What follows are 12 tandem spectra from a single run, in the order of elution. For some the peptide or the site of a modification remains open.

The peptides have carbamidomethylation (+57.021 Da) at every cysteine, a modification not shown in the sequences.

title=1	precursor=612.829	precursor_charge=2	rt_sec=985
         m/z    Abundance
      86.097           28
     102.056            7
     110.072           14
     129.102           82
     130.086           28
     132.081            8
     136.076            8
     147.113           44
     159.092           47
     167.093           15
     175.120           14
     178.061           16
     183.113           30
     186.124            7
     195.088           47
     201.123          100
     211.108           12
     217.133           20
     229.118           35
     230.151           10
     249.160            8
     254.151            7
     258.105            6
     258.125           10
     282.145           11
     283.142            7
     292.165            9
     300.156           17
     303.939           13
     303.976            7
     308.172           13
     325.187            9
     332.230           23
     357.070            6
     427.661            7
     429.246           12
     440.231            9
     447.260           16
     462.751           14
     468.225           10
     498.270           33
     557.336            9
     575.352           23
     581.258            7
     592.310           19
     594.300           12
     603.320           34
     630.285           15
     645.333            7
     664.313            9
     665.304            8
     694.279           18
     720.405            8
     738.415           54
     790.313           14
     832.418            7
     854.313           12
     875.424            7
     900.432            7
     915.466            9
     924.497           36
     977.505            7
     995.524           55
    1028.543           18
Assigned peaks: y1 +K 147.113; y3 +GK 332.230; y4 +D 447.260; y5 +K 575.352; y6 +Y 738.415; y7 +W 924.497; y7^2+ 462.751; y8 +A 995.524; y8^2+ 498.270; b2 +EV 229.118; b3 +A 300.156; y1-H2O 129.102; y1-NH3 130.086; y4-H2O 429.246; y5-H2O 557.336; y6-H2O 720.405; b2-H2O 211.108; b3-H2O 282.145; b4-H2O 468.225; a1 102.056; a2 201.123; prec-H2O^2+ 603.320; int(GK) 186.124; int(AW) 258.125; int(YK) 292.165; imm. Y 136.076; imm. W 159.092
Rank 1: EVAWYKDGKK via the M+1 peak (secure, 99%)
Mods: none | Elemental formula: C57H86N14O16

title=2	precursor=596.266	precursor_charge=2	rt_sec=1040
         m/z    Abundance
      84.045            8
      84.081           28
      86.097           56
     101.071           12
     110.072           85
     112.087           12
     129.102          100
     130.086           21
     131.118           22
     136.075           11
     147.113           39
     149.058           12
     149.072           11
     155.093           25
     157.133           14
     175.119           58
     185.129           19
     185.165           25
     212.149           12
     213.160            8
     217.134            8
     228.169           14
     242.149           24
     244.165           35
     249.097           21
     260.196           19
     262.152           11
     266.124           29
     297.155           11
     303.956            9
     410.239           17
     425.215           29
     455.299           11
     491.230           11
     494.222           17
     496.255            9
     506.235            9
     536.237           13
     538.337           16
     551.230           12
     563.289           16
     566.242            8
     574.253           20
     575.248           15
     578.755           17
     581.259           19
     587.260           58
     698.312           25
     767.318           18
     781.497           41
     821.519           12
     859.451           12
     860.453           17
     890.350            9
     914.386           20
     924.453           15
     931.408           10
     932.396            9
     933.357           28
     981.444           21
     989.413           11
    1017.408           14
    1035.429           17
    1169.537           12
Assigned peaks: y1 +R 175.119; y2 +S 262.152; y3 +Y 425.215; y6 +SGE 698.312; b2 +LQ 242.149; b4 +TE[Cation:Na] 494.222; b5 +S 581.259; b7 +GE 767.318; b9 +YS 1017.408; y8-NH3 933.357; a9 989.413; prec-H2O^2+ 587.260; imm. E-H2O 84.045; imm. L/I 86.097; imm. Q 101.071; imm. R-NH3 112.087; imm. Y 136.075
Rank 1: LQTESGEYSR with a sodium ion in place of a proton (+21.982 Da); the site is not settled (probable, 90%)

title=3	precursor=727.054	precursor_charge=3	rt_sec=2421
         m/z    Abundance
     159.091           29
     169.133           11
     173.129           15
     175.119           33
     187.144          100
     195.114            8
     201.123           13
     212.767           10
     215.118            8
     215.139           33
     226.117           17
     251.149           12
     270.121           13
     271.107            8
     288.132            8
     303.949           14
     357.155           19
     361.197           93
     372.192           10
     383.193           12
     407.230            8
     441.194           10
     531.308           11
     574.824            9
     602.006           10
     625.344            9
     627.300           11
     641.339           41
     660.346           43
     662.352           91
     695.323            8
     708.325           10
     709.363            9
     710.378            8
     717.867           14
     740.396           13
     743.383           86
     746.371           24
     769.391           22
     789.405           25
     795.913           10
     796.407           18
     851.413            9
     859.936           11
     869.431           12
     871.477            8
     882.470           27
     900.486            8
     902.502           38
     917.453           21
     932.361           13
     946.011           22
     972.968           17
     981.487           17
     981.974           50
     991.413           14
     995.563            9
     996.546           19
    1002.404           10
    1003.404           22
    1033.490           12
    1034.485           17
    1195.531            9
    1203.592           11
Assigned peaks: y1 +R 175.119; y2 +W 361.197; y6 743.383; y6^2+ 372.192; y7 +K 871.477; y12^2+ 740.396; y15^2+ +PQV 902.502; y16^2+ +S 946.011; y17^2+ +T 996.546; b2 +WT 288.132; b2-H2O 270.121; b3-H2O 357.155; b16-H2O^2+ 900.486; int(PLGD) 383.193; imm. W 159.091
Rank 1: WTSPQVIKETHKPLGDWR via the M+1 peak (probable, 90%)
Mods: none | Elemental formula: C100H152N28O27

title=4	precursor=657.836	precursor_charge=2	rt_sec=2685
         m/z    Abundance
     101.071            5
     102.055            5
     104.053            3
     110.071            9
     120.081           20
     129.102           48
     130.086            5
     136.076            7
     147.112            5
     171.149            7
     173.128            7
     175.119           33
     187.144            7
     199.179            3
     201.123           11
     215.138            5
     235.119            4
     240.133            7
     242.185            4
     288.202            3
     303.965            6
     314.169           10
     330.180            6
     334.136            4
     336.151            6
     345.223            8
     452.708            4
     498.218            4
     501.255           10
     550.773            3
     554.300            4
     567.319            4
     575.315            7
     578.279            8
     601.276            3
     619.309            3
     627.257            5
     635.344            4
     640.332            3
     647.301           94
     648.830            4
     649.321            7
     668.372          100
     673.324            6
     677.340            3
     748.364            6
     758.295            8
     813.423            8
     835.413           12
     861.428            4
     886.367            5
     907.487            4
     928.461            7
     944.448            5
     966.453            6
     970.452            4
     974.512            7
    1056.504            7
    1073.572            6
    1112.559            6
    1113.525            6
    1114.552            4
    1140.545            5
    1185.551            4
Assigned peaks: no ion series assigned
Rank 1: unassigned

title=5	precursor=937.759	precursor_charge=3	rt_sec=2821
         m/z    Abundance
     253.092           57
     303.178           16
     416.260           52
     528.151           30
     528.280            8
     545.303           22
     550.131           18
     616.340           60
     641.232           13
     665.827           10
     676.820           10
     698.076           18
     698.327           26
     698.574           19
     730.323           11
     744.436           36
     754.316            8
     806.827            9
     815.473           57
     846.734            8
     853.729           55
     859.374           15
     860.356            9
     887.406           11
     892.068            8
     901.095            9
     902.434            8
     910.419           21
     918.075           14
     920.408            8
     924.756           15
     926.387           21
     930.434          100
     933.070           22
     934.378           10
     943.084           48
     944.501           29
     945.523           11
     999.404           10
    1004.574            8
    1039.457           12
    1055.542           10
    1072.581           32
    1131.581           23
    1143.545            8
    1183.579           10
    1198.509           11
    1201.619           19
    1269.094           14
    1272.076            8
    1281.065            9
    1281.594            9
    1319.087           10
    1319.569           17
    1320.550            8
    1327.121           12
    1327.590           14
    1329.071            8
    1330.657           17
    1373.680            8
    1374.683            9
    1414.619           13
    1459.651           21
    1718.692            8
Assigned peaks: y2 +QR 303.178; y3 +L 416.260; y4 +E 545.303; y5 +A 616.340; y6 +K 744.436; y7 +A 815.473; y8 +E 944.501; y9 +Q 1072.581; y11^2+ +EE[Cation:Na] 676.820; y20^3+ 853.729; y21^3+ +D 892.068; b2 +HD 253.092; b4 +CD 528.151; b5 +L 641.232; b6 +L 754.316; b7 +R 910.419; b8 +E 1039.457; b11^2+ +QYE 730.323; b14^2+ +EE[Cation:Na]Q 934.378; b19^2+ 1198.509; b21^2+ +LQ 1319.087; y4-NH3 528.280; y9-NH3 1055.542; y21-NH3^2+ 1329.071
Rank 1: HDCDLLREQYEEEQEAKAELQR with a sodium ion in place of a proton (+21.982 Da); the site is not settled (probable, 90%)

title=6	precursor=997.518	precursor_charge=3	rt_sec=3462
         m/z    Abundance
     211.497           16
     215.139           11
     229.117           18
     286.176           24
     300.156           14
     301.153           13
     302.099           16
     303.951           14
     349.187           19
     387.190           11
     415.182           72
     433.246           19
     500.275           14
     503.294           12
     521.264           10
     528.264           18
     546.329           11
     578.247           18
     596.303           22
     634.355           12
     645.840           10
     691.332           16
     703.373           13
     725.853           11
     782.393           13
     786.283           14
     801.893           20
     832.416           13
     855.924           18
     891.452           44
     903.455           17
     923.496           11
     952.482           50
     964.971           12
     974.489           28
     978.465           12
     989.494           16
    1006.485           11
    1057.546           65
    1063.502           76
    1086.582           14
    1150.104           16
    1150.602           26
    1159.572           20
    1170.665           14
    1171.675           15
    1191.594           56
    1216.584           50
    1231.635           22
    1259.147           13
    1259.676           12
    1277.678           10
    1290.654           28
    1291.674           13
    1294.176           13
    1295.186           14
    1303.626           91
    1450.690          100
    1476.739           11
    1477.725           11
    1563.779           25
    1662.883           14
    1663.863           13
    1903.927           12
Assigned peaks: y5 521.264; y6 +L 634.355; y8 +QE 891.452; y9 +D 1006.485; y10 +G 1063.502; y11 +K 1191.594; y11^2+ 596.303; y12 +V 1290.654; y12^2+ 645.840; y13 +W 1476.739; y17 1903.927; y17^2+ 952.482; y19^2+ +PI 1057.546; y21^2+ +GK 1150.104; y22^2+ +Y 1231.635; b2 +ID 229.117; b3 +A 300.156; b4 +D 415.182; b5 +I 528.264; b6 +Y 691.332; b10 1086.582; a4 387.190; int(KGD) 301.153; int(DAD) 302.099; int(YGK) 349.187; y21^2+ iso1 1150.602
Rank 1: IDADIYGKPIPTTQWVKGDQELSSTAR via the M+1 peak (secure, 99%)
Mods: none | Elemental formula: C132H209N35O44

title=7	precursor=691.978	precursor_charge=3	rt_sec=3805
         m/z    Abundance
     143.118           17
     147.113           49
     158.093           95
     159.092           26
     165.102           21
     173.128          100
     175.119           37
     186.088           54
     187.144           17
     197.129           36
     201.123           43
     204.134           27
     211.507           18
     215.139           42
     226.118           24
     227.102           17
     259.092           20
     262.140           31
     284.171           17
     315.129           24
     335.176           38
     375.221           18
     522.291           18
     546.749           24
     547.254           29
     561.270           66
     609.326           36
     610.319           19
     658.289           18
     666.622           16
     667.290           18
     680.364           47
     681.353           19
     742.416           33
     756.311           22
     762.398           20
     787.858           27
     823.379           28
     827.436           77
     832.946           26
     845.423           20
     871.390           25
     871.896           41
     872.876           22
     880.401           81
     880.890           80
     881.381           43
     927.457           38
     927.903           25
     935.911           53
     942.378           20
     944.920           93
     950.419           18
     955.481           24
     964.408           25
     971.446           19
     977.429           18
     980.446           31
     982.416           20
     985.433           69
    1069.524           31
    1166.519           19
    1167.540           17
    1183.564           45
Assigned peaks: y1 +K 147.113; y2 +G 204.134; y3 +M 335.176; y5 +PE 561.270; y8 +EYE 982.416; y13^2+ 787.858; y14^2+ +A 823.379; y15^2+ +N 880.401; y16^2+ +E 944.920; y17^2+ +A 980.446; b2 +NA 186.088; b3 +E 315.129; b9 964.408; y15-H2O^2+ 871.390; y15-NH3^2+ 871.896; y17-H2O^2+ 971.446; a2 158.093
Rank 1: NAENAIEALKEYEPEMGK, carrying a potassium ion in place of a proton (+37.956 Da) at an undetermined site (probable, 90%)

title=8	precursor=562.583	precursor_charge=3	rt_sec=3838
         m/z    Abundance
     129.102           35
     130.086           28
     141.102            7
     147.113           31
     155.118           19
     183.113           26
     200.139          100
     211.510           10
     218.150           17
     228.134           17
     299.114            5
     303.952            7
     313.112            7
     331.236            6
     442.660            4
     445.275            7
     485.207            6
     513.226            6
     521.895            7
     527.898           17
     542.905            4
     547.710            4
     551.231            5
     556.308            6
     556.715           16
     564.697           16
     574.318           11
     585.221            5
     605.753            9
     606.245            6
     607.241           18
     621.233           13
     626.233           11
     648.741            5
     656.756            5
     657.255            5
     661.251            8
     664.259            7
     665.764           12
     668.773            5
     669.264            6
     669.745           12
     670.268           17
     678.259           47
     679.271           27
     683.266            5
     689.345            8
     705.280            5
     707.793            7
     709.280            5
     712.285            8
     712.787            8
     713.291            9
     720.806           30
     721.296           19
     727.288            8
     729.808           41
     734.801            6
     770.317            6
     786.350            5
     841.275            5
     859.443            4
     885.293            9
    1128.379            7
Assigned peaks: y1 +K 147.113; y2 +A 218.150; y3 +I 331.236; y4 +N 445.275; y5 +E 574.318; y6 +D 689.345; y8 +GL 859.443; y13^2+ 729.808; y14^2+ +L 786.350; b2 +NL 228.134; y1-H2O 129.102; y1-NH3 130.086; y5-H2O 556.308; y13-H2O^2+ 720.806; y13-NH3^2+ 721.296; a2 200.139
Rank 1: NLTEEMAGLDENIAK plus a calcium ion in place of two protons (+37.947 Da), site not determined (probable, 90%)

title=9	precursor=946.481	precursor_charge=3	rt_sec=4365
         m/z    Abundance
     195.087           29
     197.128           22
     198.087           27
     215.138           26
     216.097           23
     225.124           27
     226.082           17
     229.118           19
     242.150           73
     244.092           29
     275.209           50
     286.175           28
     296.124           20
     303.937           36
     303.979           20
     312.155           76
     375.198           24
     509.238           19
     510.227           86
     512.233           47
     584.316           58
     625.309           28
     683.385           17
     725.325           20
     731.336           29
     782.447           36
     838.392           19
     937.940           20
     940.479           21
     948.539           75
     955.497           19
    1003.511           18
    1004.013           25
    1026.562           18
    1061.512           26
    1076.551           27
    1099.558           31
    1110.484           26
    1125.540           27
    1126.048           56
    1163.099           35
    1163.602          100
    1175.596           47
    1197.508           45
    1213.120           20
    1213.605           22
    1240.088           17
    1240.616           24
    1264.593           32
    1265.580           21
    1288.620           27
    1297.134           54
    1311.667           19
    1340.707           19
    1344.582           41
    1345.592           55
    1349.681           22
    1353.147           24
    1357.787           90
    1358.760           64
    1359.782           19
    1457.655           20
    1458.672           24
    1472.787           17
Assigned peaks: y4 512.233; y5 +I 625.309; y8 +PLL 948.539; y12 1357.787; y13 +D 1472.787; y17^2+ 955.497; y22^2+ 1213.120; b2 +QS 216.097; b22^2+ 1163.099; b2-H2O 198.087; b3-NH3 296.124; b5-H2O 509.238; b5-NH3 510.227; b8-H2O 838.392; b14-H2O^2+ 731.336; prec-NH3^3+ 940.479; int(PVD) 312.155; b22^2+ iso1 1163.602
Rank 1: QSPVDIDTATAQHDPALQPLLISYDK via the M+1 peak (outside chance, 30%); or QSPVDIDTATAQ[Deamidated]HDPALQPLLISYDK (outside chance, 30%); or QSPVDIDTATAQHDPALQ[Deamidated]PLLISYDK (outside chance, 20%)

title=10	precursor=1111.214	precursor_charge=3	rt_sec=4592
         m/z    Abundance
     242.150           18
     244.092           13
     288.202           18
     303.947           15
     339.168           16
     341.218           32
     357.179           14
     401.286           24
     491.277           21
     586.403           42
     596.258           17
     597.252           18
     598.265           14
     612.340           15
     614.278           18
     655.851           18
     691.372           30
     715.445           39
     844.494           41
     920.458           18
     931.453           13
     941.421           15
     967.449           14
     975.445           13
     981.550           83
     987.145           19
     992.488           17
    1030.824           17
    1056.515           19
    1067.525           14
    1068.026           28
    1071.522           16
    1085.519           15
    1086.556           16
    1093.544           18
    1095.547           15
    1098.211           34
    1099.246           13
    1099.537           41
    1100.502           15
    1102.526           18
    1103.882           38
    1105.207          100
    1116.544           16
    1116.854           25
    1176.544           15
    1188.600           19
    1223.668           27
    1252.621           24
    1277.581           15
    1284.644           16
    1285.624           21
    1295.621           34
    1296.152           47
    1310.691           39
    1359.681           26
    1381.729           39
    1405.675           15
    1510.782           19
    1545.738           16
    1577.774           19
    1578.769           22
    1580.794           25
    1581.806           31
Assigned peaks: y2 +LR 288.202; y3 +I 401.286; y5 +GK 586.403; y6 +E 715.445; y7 +E 844.494; y8 +H 981.550; y8^2+ 491.277; y10 +LE 1223.668; y10^2+ 612.340; y11 +S 1310.691; y11^2+ 655.851; y12 +A 1381.729; y12^2+ 691.372; y13 +E 1510.782; y14 +A 1581.806; y16^2+ +E[Cation:Na]E 931.453; y23^2+ 1295.621; y24^2+ +K 1359.681; y26^3+ +QE 992.488; y27^2+ +D 1545.738; y27^3+ 1030.824; b2 +QI 242.150; b3 +D 357.179; b5 +QE 614.278; b9 1071.522; y9-NH3 1093.544; b3-H2O 339.168; b5-H2O 596.258; b5-NH3 597.252; b8-NH3 941.421; b11-H2O 1252.621; b17-NH3^2+ 967.449; b20-H2O^2+ 1102.526; prec-H2O^3+ 1105.207; int(DQ) 244.092
Rank 1: QIDQEKSELQASLEEAEASLEHEEGKILR plus a sodium ion in place of a proton (+21.982 Da), site not determined (probable, 90%)

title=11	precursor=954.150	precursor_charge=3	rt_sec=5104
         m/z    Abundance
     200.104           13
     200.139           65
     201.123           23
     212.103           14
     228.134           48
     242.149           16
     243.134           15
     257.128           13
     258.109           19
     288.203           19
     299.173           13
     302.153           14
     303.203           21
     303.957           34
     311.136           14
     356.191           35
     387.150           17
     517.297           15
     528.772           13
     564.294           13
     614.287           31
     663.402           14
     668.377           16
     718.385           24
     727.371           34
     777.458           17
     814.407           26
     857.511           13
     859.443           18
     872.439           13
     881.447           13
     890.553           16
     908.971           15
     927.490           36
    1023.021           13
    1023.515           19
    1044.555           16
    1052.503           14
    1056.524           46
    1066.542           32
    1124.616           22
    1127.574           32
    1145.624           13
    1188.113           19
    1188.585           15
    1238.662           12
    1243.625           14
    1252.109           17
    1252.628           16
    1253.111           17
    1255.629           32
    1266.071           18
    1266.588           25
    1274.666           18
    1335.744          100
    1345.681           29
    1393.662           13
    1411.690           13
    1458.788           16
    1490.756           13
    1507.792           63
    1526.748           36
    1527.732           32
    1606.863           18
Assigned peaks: y7 859.443; y9 +GK 1044.555; y10 +T 1145.624; y11 +E 1274.666; y12 +A 1345.681; y13 +I 1458.788; y16^2+ +TEQ 908.971; y18^2+ +DL 1023.021; y19^2+ +S 1066.542; y22^2+ +EEI 1252.109; b2 +NL 228.134; b3 +Q 356.191; b5 +EE 614.287; b6 +I 727.371; b7 +S 814.407; y22-NH3^2+ 1243.625; a2 200.139; int(QEE) 387.150; y18^2+ iso1 1023.515
Rank 1: NLQEEISDLTEQIAETGKNLQEVEK via the M+2 peak (secure, 99%)
Mods: none | Elemental formula: C120H200N32O48

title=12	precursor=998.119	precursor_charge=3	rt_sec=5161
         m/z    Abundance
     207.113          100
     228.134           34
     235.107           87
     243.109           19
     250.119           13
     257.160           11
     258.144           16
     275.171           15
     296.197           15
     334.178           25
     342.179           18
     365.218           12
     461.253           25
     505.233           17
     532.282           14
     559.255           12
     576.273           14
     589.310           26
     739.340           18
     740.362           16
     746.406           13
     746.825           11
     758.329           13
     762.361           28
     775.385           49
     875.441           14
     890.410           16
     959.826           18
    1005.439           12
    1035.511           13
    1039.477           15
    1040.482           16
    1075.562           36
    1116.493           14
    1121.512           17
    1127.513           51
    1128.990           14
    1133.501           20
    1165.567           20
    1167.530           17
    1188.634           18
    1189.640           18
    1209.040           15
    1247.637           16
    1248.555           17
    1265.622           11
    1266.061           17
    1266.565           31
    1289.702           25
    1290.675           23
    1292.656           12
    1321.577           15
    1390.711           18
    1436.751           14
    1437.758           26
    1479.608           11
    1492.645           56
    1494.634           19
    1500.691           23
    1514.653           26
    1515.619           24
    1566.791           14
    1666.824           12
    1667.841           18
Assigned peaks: y2 +QK 275.171; y3 +W 461.253; y4 +A 532.282; y5 +G 589.310; y6 +W 775.385; y7 +D 890.410; y8 +D 1005.439; y9 +Q 1133.501; y12 +PFD 1492.645; y12^2+ 746.825; y19^2+ 1127.513; y20^2+ +Y 1209.040; y21^2+ +N 1266.061; b2 +SF 235.107; b3 +V 334.178; b5 +QN 576.273; b6 +Y 739.340; b13 1500.691; y2-H2O 257.160; y2-NH3 258.144; y22-NH3^2+ 1321.577; b5-NH3 559.255; a2 207.113; int(VQ) 228.134; int(QN) 243.109; int(PVV) 296.197; int(VQN) 342.179; y21^2+ iso1 1266.565
Rank 1: SFVQNYPVVSIEDPFDQDDWGAWQK, carrying a sodium ion in place of a proton (+21.982 Da) at an undetermined site (probable, 90%)

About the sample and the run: Organism(s): Mus musculus. Tissue proteins run briefly into an SDS-PAGE gel, single band excised, trypsin digested; label-free shotgun LC-MS/MS on a Q Exactive HF; Mascot search against mouse SwissProt. Digested with trypsin. Tandem mass spectra were obtained on Q Exactive HF by means of HCD fragmentation.